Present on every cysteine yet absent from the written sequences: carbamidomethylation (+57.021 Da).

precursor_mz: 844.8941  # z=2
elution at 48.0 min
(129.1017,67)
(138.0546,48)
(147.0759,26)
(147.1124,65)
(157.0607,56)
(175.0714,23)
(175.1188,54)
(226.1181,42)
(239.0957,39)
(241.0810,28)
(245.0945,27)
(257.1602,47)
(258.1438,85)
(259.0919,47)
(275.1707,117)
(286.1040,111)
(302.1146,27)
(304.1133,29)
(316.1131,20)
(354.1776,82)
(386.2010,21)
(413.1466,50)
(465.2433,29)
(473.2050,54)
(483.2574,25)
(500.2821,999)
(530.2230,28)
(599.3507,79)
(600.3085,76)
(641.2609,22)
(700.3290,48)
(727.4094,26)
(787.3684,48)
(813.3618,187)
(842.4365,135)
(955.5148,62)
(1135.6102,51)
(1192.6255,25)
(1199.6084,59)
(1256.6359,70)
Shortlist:
* SSEEGPM(ox)LDQVPQQK, very strong
Modified residues: oxidation on M7 | Matched intensity: 84% | Bond coverage: 11 of 14 | Measured neutral mass: 1687.774 Da | Order not fixed by the main ion series: P6-M7, P12-Q13
Fragment annotation:
(129.1017,67) (y(1)-H2O)
(138.0546,48) (unknown)
(147.0759,26) (a(2))
(147.1124,65) (y(1))
(157.0607,56) (b(2)-H2O)
(175.0714,23) (b(2))
(175.1188,54) (unknown)
(226.1181,42) (PQ internal)
(239.0957,39) (unknown)
(241.0810,28) (EE-H2O internal)
(245.0945,27) (PM(ox) internal)
(257.1602,47) (y(2)-H2O)
(258.1438,85) (y(2)-NH3)
(259.0919,47) (EE internal)
(275.1707,117) (y(2))
(286.1040,111) (b(3)-H2O)
(302.1146,27) (GPM(ox) internal)
(304.1133,29) (b(3))
(316.1131,20) (EEG internal)
(354.1776,82) (PQQ internal)
(386.2010,21) (y(3)-NH3)
(413.1466,50) (unknown)
(465.2433,29) (unknown)
(473.2050,54) (PM(ox)LD internal)
(483.2574,25) (y(4)-NH3)
(500.2821,999) (y(4))
(530.2230,28) (unknown)
(599.3507,79) (y(5))
(600.3085,76) (y(10)²⁺)
(641.2609,22) (unknown)
(700.3290,48) (PM(ox)LDQV internal)
(727.4094,26) (y(6))
(787.3684,48) (unknown)
(813.3618,187) (unknown)
(842.4365,135) (y(7))
(955.5148,62) (y(8))
(1135.6102,51) (y(10)-CH4SO)
(1192.6255,25) (y(11)-CH4SO)
(1199.6084,59) (y(10))
(1256.6359,70) (y(11))

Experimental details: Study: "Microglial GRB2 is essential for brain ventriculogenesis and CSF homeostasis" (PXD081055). The sample was taken from Mus musculus. Sample details: material: whole brain; genotype: wild type (Grb2 fl/fl control). Digested with trypsin. Fragmentation was carried out by HCD, with Q Exactive Plus as the instrument.